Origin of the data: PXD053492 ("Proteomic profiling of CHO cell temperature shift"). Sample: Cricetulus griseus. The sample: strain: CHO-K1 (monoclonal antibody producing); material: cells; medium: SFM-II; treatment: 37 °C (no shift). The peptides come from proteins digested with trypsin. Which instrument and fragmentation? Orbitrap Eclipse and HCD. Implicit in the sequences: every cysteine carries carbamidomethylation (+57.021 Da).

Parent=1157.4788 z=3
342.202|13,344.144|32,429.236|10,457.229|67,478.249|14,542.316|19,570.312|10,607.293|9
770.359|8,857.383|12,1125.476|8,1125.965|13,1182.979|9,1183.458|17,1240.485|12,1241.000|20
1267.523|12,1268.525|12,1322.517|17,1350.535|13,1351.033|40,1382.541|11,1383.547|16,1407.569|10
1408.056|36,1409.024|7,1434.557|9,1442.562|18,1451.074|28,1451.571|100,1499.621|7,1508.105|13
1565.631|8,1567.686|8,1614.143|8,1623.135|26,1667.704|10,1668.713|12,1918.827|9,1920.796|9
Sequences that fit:
  LLDDISNGYDDSEDGGHTLADCSYSYETTEK (confidence 99%)
Elemental formula: C144H212N36O62S
Matched intensity: 59%
Cleavages seen: 16 of 30
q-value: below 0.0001
Ion assignments: 342.202 b3, 344.144 int. LDD, 429.236 a4, 457.229 b4, 478.249 y4, 542.316 a5, 570.312 b5, 607.293 y5, 770.359 y6, 857.383 y7, 1125.476 y20++, 1182.979 y21++, 1240.485 y22++, 1267.523 y10, 1268.525 y10 isotope, 1350.535 y24++, 1351.033 b25++, 1382.541 y11, 1383.547 y11 isotope, 1407.569 y25++, 1442.562 y26-NH3++, 1451.074 y26++, 1614.143 y29-NH3++, 1667.704 y14, 1668.713 y14 isotope, 1918.827 y17